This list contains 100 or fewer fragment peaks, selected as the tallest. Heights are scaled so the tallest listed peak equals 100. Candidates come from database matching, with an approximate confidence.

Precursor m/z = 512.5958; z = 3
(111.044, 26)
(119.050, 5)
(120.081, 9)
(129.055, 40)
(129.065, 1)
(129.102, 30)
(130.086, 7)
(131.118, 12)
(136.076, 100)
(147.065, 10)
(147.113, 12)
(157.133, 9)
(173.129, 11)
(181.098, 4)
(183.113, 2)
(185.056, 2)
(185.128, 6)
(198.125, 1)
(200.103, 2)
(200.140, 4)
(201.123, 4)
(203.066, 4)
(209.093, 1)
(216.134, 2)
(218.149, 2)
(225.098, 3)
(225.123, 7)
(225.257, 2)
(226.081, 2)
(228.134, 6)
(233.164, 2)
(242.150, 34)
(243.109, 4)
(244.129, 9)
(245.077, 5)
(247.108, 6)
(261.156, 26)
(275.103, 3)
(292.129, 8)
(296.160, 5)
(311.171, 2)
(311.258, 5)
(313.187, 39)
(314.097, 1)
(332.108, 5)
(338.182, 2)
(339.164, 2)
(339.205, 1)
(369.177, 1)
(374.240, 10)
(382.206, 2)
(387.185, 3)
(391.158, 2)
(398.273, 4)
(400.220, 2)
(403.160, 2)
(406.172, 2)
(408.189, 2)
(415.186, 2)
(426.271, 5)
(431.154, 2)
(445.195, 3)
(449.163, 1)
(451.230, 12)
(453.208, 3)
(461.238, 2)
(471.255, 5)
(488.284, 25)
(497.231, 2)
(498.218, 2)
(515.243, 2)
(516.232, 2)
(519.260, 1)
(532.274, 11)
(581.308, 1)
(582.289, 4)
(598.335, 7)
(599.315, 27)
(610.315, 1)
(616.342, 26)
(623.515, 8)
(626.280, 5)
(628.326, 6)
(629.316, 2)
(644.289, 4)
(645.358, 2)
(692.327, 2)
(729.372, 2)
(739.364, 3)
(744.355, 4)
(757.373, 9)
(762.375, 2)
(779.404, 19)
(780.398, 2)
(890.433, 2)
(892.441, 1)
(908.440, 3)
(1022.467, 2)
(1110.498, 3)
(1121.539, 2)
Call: LQALSDEYQNLNK
Certainty: 99%
PTMs: none
Calculated mass: 1534.7627 Da
Precursor mass error: +1.8 ppm
Matched intensity: 68%
Backbone bonds with an ion: 10 of 12
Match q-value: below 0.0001
Precursor neutral mass: 1534.766 Da
Order not shown by the fragments: L1-Q2, S5-D6
Assignments:
y1-H2O 129.102
y1-NH3 130.086
imm(Y) 136.076
y1 147.113
internal AL-CO 157.133
internal LS-CO 173.129
internal LS-H2O 183.113
internal SD-H2O 185.056
internal AL 185.128
internal QA 200.103
internal NL-CO 200.140
internal LS 201.123
internal SD 203.066
b2-NH3 225.123
internal NL 228.134
b2 242.150
internal QN 243.109
y2-NH3 244.129
internal DE 245.077
y2 261.156
internal YQ 292.129
b3-NH3 296.160
b3 313.187
internal SDE-H2O 314.097
internal SDE 332.108
y3 374.240
internal ALSD 387.185
a4 398.273
internal QALS 400.220
internal YQN 406.172
b4 426.271
internal LSDE 445.195
y4-NH3 471.255
y4 488.284
y5-NH3 599.315
b6-H2O 610.315
y5 616.342
b6 628.326
a7 729.372
b7-H2O 739.364
b7 757.373
y6-NH3 762.375
y6 779.404
y7-H2O 890.433
y7 908.440
y9 1110.498

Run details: Species: Sordaria macrospora. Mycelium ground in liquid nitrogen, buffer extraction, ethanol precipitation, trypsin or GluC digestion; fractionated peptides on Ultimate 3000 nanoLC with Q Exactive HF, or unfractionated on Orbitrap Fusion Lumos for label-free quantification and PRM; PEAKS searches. Sample details: strain: R19027 (wild type); genotype: wild type; genome: PRJNA391581; material: mycelium; time: 7 days; medium: BMM liquid medium; method: trypsin digestion, pH 8. For digestion, trypsin was used.